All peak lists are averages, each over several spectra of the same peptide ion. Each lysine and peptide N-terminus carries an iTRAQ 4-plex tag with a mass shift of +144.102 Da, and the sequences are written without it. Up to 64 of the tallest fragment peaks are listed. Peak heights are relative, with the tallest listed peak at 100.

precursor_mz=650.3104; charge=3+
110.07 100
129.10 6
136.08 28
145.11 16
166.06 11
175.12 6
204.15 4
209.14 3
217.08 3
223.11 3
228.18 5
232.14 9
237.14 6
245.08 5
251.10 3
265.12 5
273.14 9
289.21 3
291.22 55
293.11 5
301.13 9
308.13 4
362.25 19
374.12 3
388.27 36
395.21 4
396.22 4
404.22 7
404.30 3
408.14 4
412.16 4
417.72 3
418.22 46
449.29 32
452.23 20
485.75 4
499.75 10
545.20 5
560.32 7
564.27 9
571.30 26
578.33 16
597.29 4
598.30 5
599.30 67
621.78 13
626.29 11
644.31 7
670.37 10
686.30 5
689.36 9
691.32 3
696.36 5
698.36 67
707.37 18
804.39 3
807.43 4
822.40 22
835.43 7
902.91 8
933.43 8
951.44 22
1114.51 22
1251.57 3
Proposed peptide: SYGFVHYEDEESAK, probability 0.99
Molecular formula: C82[13C]6H125N19[15N]2O29
Theoretical neutral mass: 1947.9094 Da
Bond coverage: 13 of 13
Order not shown by the fragments: none
Matched peaks: [(291.22, "y1"), (362.25, "y2"), (449.29, "y3"), (578.33, "y4"), (707.37, "y5"), (822.40, "y6"), (951.44, "y7"), (1114.51, "y8"), (1251.57, "y9"), (626.29, "y9^2"), (232.14, "b1"), (395.21, "b2"), (452.23, "b3"), (599.30, "b4"), (698.36, "b5"), (835.43, "b6"), (418.22, "b6^2"), (499.75, "b7^2"), (564.27, "b8^2"), (621.78, "b9^2"), (686.30, "b10^2"), (560.32, "y4-H2O"), (689.36, "y5-H2O"), (804.39, "y6-H2O"), (933.43, "y7-H2O"), (204.15, "a1"), (571.30, "a4"), (670.37, "a5"), (807.43, "a6"), (644.31, "p-H2O^3"), (209.14, "int. VH-CO"), (217.08, "int. ES"), (237.14, "int. VH"), (245.08, "int. ED"), (265.12, "int. YE-CO"), (273.14, "int. HY-CO"), (293.11, "int. YE"), (301.13, "int. HY"), (374.12, "int. EDE"), (408.14, "int. YED"), (545.20, "int. HYED"), (110.07, "H immonium"), (136.08, "Y immonium"), (145.11, "cleaved tag")]

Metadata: The material is from Plasmodium falciparum. Fragmentation type: HCD.